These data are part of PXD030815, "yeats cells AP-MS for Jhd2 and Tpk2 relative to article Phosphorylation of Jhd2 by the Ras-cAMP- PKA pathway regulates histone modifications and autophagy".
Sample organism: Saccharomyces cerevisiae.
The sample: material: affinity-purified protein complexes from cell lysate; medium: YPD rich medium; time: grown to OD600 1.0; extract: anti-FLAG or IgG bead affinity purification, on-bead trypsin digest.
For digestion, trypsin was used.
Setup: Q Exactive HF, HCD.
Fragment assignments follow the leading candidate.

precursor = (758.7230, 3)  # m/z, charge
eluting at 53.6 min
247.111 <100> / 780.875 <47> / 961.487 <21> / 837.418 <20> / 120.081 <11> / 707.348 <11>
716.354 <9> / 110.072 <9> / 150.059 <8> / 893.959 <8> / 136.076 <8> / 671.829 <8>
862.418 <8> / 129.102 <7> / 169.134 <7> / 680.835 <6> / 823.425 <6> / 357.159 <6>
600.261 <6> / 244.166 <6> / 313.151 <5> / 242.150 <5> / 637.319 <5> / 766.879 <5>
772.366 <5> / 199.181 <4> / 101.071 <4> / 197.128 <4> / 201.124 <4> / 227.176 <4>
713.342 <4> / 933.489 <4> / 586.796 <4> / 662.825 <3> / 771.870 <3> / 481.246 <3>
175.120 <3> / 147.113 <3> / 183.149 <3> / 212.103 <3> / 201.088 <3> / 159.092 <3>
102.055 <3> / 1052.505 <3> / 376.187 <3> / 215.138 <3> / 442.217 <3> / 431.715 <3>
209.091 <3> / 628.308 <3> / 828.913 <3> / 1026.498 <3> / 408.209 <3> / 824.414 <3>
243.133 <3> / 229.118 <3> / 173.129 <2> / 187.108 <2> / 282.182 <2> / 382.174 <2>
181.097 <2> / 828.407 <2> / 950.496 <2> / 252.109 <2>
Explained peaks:
- 101.071: Q immonium
- 102.055: E immonium
- 110.072: H immonium
- 150.059: y(1)
- 169.134: internal VP-CO
- 197.128: internal VP
- 199.181: internal LL-CO
- 201.088: internal AE
- 201.124: internal EV-CO
- 212.103: internal PN
- 215.138: internal EL-CO
- 227.176: internal LL
- 229.118: internal EV
- 242.150: internal LQ
- 243.133: internal EL
- 247.111: y(2)
- 252.109: b(2)
- 313.151: internal PNT
- 357.159: y(3)-H2O
- 408.209: b(3)
- 431.715: b(7)++
- 481.246: b(8)++
- 586.796: b(10)++
- 600.261: internal PNTSAE
- 628.308: b(11)-H2O++
- 637.319: b(11)++
- 671.829: b(12)-H2O++
- 680.835: b(12)++
- 707.348: b(13)-H2O++
- 716.354: b(13)++
- 771.870: b(14)-H2O++
- 772.366: b(14)-NH3++
- 780.875: b(14)++
- 828.407: b(15)-H2O++
- 828.913: b(15)-H2O++ 13C
- 837.418: b(15)++
- 862.418: b(7)
- 893.959: b(16)++
- 933.489: a(8)
- 950.496: b(17)++
- 961.487: b(8)
Candidate: HNRPEVEVPNTSAELLLQPM (prob. 0.99)
Mods: none | Precursor mass error: -0.1 ppm | Intensity explained: 80% | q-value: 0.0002 | From protein: Actin-related protein 2/3 complex subunit 4 (ARC19, P33204) | Residues: 33-52 | Measured neutral mass: 2273.147 Da | Specificity: one end was not made by the enzyme